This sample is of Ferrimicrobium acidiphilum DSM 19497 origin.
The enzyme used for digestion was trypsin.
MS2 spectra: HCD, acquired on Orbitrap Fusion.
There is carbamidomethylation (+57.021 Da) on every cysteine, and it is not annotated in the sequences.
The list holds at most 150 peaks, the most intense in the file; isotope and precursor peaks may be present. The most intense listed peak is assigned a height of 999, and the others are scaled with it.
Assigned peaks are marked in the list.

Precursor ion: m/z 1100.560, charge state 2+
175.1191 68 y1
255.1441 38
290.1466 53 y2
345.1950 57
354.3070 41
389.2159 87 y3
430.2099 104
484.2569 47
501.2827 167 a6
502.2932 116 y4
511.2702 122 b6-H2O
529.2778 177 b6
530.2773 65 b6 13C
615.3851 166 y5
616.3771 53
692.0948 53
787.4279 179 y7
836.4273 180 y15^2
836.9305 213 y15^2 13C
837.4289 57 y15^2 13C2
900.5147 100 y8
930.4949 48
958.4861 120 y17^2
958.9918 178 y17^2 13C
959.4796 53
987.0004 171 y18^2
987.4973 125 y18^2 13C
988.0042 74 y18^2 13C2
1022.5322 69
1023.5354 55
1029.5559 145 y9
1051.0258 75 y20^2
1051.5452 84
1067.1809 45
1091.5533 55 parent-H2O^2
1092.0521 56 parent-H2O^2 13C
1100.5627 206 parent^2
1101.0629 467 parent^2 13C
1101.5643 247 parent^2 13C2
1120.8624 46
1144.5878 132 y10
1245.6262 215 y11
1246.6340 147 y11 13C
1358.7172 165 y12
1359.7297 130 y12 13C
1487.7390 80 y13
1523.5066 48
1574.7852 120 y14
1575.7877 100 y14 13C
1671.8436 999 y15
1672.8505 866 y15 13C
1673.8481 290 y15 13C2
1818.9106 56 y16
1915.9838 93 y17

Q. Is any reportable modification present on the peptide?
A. None to report.

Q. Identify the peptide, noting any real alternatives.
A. VGAGPFPSELTDEIGDLLVDR (0.99)

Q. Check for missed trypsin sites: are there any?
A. No site was missed.

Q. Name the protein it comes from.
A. Adenylosuccinate synthetase (purA, A0A0D8FY96), residues 273 to 293.